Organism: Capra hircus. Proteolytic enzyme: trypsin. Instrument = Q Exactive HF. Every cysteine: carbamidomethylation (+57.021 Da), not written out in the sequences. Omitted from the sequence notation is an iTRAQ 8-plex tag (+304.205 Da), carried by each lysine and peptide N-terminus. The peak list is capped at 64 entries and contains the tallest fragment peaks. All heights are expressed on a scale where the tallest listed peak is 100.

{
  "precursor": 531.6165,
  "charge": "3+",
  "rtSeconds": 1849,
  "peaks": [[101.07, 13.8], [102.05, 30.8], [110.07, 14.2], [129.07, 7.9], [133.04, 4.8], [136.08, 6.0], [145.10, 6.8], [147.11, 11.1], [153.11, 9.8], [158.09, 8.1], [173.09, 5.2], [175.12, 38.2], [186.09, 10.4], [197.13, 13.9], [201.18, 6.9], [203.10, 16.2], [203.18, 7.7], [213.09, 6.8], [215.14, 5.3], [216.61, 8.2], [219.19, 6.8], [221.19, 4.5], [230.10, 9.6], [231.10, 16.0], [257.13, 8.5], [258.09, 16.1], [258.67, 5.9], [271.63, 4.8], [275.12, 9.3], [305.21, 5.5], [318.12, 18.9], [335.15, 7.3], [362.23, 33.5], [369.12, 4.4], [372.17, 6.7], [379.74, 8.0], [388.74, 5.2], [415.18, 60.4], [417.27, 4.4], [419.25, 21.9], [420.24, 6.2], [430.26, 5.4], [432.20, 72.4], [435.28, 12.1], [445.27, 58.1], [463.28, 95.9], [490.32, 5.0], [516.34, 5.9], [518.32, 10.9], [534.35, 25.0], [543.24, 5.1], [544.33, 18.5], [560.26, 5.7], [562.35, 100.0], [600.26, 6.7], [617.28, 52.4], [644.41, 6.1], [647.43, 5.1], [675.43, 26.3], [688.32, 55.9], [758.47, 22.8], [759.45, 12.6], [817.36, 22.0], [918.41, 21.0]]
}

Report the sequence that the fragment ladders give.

At charge 3+, a precursor m/z of 531.6165 gives a neutral mass of 1591.828 Da.

Take water plus a proton (19.018) as the start and read the y series from the C-terminus:
y1 175.12: +156.10 = R
y2 335.15: +160.03 = C(+57.02)
y3 432.20: +97.05 = P
y4 560.26: +128.06 = Q
y5 617.28: +57.02 = G
y6 688.32: +71.04 = A
y7 817.36: +129.04 = E
y8 918.41: +101.05 = T
End of the y ladder to MH+: 674.42 = a gap of unknown composition

b ladder, starting at 1.007 for a proton, read from the N-terminus:
b1 362.23: +361.22 = G with the terminal +304.21
b2 463.28: +101.05 = T
b3 562.35: +99.07 = V
b4 675.43: +113.08 = L/I

The matched sequence, GTVLTEAGQPCR, has a theoretical mass of 1591.829 Da. Caveat: nothing in these steps tells L from I.

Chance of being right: 99%
Peaks accounted for: 101.07 [imm Q], 102.05 [imm E], 129.07 [internal AG], 133.04 [imm C(cam)], 158.09 [y1-NH3], 175.12 [y1], 186.09 [internal GQ], 197.13 [internal LT-H2O], 203.10 [internal TE-CO], 213.09 [internal TE-H2O], 215.14 [internal LT], 216.61 [y3^2], 230.10 [internal PC-CO], 231.10 [internal TE], 257.13 [internal AGQ], 258.09 [internal PC], 305.21 [cleaved tag], 318.12 [y2-NH3], 335.15 [y2], 362.23 [b1], 415.18 [y3-NH3], 432.20 [y3], 435.28 [a2], 445.27 [b2-H2O], 463.28 [b2], 534.35 [a3], 543.24 [y4-NH3], 544.33 [b3-H2O], 560.26 [y4], 562.35 [b3], 600.26 [y5-NH3], 617.28 [y5], 647.43 [a4], 675.43 [b4], 688.32 [y6], 758.47 [b5-H2O], 817.36 [y7], 918.41 [y8]